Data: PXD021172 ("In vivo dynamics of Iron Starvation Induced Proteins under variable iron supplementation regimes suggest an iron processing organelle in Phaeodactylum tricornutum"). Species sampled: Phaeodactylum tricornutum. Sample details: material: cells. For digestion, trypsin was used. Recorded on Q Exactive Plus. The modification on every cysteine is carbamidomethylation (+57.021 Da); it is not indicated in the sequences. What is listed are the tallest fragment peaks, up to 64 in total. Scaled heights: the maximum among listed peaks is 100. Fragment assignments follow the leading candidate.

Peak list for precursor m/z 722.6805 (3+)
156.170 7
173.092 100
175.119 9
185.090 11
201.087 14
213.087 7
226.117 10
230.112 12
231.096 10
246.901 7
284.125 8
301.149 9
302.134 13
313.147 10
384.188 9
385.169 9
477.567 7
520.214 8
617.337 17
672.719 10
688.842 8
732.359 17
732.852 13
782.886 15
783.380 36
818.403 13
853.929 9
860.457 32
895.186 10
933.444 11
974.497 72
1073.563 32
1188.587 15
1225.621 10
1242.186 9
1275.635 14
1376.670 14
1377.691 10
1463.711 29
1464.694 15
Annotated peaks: {"175.119": "y1 +R", "617.337": "y5", "860.457": "y8 +GSV", "974.497": "y9 +N", "1073.563": "y10 +V", "1188.587": "y11 +D", "1275.635": "y12 +S", "1376.670": "y13 +T", "688.842": "y13^2", "1463.711": "y14 +S", "732.359": "y14^2", "782.886": "y15^2 +T", "818.403": "y16^2 +A", "853.929": "y17^2 +A", "173.092": "b2 +TA", "302.134": "b3 +E", "284.125": "b3-H2O", "385.169": "b4-H2O", "201.087": "int AE", "213.087": "int ET-H2O", "230.112": "int TGA", "231.096": "int ET", "301.149": "int TGAA"}
Peptide matches:
1. TAETGAATSTSDVNGSVGQKER - 99%
Molecular formula: C85H144N28O38
Theoretical neutral mass: 2165.0196 Da
Share of listed intensity explained: 71%
Backbone bonds with an ion: 14 of 21
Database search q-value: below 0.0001
Species: Phaeodactylum tricornutum
Precursor neutral mass: 2165.020 Da
Order taken from the database: T1-A2, T4-G5, G15-V17, G18-E21